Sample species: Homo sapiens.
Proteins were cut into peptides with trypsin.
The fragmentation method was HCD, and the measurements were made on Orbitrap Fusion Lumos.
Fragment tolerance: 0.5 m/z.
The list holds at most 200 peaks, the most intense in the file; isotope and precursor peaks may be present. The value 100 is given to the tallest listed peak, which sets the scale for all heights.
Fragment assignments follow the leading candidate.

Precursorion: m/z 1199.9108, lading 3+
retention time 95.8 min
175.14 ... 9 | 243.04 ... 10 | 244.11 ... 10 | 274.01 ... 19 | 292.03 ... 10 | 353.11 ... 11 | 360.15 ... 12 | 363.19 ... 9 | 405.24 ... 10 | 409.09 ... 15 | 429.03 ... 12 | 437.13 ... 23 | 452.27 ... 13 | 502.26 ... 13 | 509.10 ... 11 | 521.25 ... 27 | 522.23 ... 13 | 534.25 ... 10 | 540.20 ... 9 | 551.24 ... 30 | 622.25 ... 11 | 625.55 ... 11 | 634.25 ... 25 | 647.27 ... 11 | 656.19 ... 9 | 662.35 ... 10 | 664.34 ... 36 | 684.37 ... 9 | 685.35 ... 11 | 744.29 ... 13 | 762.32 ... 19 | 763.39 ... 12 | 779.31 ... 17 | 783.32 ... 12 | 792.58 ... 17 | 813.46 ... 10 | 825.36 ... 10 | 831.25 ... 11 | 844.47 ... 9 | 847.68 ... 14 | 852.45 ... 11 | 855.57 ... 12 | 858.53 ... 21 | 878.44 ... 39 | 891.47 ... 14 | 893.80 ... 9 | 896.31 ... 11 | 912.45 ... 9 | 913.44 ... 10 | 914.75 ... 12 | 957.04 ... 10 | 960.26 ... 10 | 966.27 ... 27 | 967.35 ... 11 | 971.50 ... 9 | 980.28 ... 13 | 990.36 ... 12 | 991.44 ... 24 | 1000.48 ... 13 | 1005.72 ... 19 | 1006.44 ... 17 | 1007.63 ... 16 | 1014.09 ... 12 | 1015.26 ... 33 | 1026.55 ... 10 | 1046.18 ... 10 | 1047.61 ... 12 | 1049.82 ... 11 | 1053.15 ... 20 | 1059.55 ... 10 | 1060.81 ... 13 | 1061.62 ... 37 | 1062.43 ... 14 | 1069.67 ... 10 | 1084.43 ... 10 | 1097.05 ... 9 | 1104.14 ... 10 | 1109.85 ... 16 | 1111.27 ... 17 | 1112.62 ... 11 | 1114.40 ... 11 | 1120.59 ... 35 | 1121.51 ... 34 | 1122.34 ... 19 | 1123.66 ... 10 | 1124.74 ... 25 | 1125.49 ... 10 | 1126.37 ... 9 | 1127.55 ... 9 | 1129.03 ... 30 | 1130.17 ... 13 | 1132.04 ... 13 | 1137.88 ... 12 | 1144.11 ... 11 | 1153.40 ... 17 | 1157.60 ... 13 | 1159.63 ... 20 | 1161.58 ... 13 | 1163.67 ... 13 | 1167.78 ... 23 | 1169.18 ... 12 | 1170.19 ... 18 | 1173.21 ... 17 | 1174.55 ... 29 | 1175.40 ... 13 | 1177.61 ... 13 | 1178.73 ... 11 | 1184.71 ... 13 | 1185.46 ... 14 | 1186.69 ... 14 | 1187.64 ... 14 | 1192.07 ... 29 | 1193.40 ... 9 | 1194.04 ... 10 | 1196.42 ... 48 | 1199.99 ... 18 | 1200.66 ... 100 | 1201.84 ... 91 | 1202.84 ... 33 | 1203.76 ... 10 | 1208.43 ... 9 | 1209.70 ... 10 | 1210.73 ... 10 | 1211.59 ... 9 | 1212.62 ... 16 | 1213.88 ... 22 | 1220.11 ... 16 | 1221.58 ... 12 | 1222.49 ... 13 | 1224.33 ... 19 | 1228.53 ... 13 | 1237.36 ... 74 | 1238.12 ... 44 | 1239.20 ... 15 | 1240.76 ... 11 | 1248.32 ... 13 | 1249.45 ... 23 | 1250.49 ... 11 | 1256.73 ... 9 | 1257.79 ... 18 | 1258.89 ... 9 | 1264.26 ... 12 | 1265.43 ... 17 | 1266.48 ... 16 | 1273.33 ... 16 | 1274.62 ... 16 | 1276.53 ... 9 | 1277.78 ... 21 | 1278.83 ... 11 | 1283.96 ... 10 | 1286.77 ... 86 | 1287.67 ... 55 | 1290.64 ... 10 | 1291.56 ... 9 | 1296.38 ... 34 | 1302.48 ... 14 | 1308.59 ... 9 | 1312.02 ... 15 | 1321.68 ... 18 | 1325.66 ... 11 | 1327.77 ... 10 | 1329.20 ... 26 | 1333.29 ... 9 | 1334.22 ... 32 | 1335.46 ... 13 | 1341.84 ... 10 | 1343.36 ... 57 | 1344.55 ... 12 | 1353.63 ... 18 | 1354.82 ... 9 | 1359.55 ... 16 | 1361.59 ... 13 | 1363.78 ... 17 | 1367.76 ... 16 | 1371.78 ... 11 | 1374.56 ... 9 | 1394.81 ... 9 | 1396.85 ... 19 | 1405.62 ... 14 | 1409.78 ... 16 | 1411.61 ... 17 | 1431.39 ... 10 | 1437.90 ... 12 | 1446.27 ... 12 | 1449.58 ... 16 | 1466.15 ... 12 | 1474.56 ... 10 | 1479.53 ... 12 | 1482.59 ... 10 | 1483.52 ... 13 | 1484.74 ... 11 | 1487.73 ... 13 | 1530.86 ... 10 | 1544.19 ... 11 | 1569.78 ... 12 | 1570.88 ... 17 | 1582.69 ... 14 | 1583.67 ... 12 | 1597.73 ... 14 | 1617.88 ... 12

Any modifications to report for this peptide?
Yes. To be listed: trioxidation on C8.

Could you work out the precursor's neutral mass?
Subtract 1.00728 from the m/z and multiply the result by 3: 3596.711 Da.

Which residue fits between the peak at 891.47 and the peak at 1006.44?
The spacing comes out at 114.97. That corresponds to aspartate (D), residue mass 115.03.

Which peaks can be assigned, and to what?
- b3+, 292.03
- y3+, 363.19
- b4+, 405.24
- y5+, 521.25
- y6+, 634.25
- b7+, 762.32
- b16++, 844.47
- y8+, 891.47
- b8+, 913.44
- y9+, 1006.44
- b9+ or b27+++, 1026.55
- y20++, 1173.21
- b11+, 1196.42
- y22++, 1237.36
- y11+, 1249.45
- y11+ 13C, 1250.49
- y23++, 1286.77
- b23++, 1296.38
- y24++, 1343.36
- y13+, 1582.69
- y13+ 13C, 1583.67

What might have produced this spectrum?
* GSFIDLEC(triox)IVAGSHPISIQWFKDDQEISASEK	85%

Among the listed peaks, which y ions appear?
y3, y5, y6, y8, y9, y11, y13, y20, y22, y23 and y24.

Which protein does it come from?
Titin (TTN, Q8WZ42), residues 5616 to 5647.

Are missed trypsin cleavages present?
1 left uncut: after K22.

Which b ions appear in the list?
b3, b4, b7, b8, b11, b16 and b23.